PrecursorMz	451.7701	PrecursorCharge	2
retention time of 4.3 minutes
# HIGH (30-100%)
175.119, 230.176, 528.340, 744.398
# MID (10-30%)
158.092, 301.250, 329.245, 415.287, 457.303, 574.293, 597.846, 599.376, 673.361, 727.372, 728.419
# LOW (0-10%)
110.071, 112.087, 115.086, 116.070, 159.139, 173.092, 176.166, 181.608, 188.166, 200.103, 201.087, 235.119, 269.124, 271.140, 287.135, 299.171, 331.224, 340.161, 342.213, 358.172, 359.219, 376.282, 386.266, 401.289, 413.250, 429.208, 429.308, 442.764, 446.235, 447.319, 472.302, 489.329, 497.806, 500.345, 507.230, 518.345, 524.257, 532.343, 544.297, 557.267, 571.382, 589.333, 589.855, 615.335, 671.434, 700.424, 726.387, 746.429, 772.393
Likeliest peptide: [TMT6plex]-VGAAAER
Confidence in the match: fairly confident
Runners-up: nothing close
PTMs: a TMT 6/10/11-plex tag on the N-terminus | Molecular formula: C35[13C]4H68N11[15N]O12 | Theoretical neutral mass: 901.5184 Da | Cleavages seen: 6 of 6 | Species: Escherichia coli | Precursor neutral mass: 901.526 Da | Residues the ladder does not order: none
Fragment annotation:
- 175.119: y1
- 446.235: y4
- 574.293: y6
- 329.245: b1
- 386.266: b2
- 457.303: b3
- 528.340: b4
- 599.376: b5
- 728.419: b6
- 158.092: y1-NH3
- 287.135: y2-NH3
- 358.172: y3-NH3
- 429.208: y4-NH3
- 557.267: y6-NH3
- 301.250: a1
- 429.308: a3
- 500.345: a4
- 571.382: a5
- 700.424: a6
- 442.764: precursor-H2O++
- 200.103: internal-GAA
- 112.087: immonium R-NH3

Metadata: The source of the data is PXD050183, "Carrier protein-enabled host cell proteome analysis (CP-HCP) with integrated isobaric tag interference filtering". Material from Escherichia coli was analysed. Experimental condition: strain: DH5-alpha; material: cell lysate digest; medium: LB broth. The proteins underwent trypsin digestion. Tandem mass spectra were obtained on Orbitrap Fusion by means of HCD fragmentation.